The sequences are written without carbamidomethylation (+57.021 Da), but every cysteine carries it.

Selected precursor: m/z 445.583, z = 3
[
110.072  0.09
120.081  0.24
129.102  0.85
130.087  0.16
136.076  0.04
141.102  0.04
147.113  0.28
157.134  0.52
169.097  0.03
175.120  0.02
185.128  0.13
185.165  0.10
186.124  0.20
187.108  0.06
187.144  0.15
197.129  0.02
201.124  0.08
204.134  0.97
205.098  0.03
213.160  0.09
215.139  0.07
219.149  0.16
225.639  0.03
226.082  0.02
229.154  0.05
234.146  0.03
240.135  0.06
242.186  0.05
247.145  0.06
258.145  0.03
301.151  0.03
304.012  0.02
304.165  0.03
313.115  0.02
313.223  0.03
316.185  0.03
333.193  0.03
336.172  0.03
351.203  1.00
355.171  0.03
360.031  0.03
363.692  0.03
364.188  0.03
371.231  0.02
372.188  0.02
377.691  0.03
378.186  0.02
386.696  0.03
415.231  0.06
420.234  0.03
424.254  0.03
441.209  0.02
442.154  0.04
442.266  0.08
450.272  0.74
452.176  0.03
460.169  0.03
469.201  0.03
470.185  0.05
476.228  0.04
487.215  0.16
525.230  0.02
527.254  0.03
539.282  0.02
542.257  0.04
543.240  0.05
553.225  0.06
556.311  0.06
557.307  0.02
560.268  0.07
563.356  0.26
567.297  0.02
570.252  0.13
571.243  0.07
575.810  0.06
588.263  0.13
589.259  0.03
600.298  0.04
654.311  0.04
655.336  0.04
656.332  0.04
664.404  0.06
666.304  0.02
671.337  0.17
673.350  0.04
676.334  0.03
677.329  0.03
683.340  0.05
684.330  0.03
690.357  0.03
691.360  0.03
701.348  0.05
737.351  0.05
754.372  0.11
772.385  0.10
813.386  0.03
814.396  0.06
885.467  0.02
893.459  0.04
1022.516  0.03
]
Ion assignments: 147.113 [y1], 204.134 [y2], 351.203 [y3], 450.272 [y4], 225.639 [y4²⁺], 563.356 [y5], 664.404 [y6], 1022.516 [y9], 575.810 [y10²⁺], 185.128 [b2], 313.223 [b3], 442.266 [b4], 556.311 [b5], 671.337 [b6], 336.172 [b6²⁺], 772.385 [b7], 386.696 [b7²⁺], 885.467 [b8], 129.102 [y1-H2O], 130.087 [y1-NH3], 186.124 [y2-H2O], 187.108 [y2-NH3], 333.193 [y3-H2O], 567.297 [y10-NH3²⁺], 424.254 [b4-H2O], 539.282 [b5-NH3], 654.311 [b6-NH3], 754.372 [b7-H2O], 377.691 [b7-H2O²⁺], 378.186 [b7-NH3²⁺], 557.307 [b10-H2O²⁺], 157.134 [a2], 185.165 [internal IV-CO], 187.144 [internal TI-CO], 197.129 [internal TI-H2O], 205.098 [internal FG], 213.160 [internal IV], 215.139 [internal TI], 219.149 [internal VF-CO], 240.135 [internal KE-H2O], 242.186 [internal LK], 247.145 [internal VF], 258.145 [internal KE], 304.165 [internal VFG], 371.231 [internal LKE], 372.188 [internal KEN], 460.169 [internal ENDT], 487.215 [internal KEND], 120.081 [Imm-F]
Leading candidate: ALKENDTIVFGK
Estimated confidence: 0.99
Share of listed intensity explained: 78%
Backbone bonds with an ion: 10 of 11
Source protein: Co-chaperonin GroES (groES, A0AAI8QI61)
Measured neutral mass: 1333.727 Da

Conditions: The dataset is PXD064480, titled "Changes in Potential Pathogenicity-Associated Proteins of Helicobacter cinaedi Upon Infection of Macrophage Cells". The sample was obtained from Helicobacter cinaedi CCUG 18818 = ATCC BAA-847. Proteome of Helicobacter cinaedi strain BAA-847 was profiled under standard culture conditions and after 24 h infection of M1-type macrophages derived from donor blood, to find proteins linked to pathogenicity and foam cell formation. Experimental condition: strain: ATCC BAA-847. Digestion protease: trypsin. Measurements were performed with Q Exactive HF as the instrument.